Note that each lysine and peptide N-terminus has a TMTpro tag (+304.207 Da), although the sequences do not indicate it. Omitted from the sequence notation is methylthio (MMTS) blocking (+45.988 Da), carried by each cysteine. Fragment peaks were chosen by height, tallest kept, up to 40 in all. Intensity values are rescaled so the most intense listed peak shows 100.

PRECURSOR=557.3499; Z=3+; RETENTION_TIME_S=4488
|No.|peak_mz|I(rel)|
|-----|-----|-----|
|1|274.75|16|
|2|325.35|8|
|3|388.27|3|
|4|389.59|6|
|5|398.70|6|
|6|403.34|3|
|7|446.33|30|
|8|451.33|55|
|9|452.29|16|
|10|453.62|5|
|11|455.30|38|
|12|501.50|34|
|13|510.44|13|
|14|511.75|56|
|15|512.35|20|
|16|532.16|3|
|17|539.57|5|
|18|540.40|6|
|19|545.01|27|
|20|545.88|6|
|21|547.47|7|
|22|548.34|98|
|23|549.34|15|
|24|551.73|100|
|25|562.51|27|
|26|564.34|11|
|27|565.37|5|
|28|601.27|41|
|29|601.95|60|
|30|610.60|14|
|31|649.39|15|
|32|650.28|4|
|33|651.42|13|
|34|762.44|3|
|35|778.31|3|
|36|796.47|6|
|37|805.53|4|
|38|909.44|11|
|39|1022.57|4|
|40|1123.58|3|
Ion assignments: precursor-H2O+++ 551.73, y1+ 451.33, b9-H2O++ 601.27, b7-H2O++ 501.50, b8-H2O++ 545.01, y1+ isotope 452.29, b9++ 610.60, b7++ 510.44, y3+ 651.42, y2+ 564.34, y2-NH3+ 547.47, y7++ 539.57, b6++ 453.62, b5+ 805.53, b5++ 403.34
Candidate sequences:
1. SSNVLTLSLK, probability 0.99
Chemical formula: C62[13C]14H134N14[15N]4O22
Error: +0.5 ppm
Share of listed intensity explained: 44%
Bond coverage: 6 of 9
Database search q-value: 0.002
From protein: Ubiquitin carboxyl-terminal hydrolase 42 (USP42, Q9H9J4)
Position in protein: 309-318
Organism: Homo sapiens
Measured neutral mass: 1669.028 Da
Residues whose order the peaks leave open: S1-N3, V4-L5

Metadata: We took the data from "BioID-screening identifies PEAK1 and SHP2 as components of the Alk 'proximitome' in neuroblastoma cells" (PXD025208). The sample under study is from Homo sapiens. Experimental condition: strain: neuroblastoma cell line expressing inducible ALK-BirA*; material: cells; extract: streptavidin pull-down of biotinylated proteins. enzyme=trypsin. The measurements used Orbitrap Fusion Lumos as the mass spectrometer and CID for fragmentation. Fragment m/z values are accurate only to about 0.5.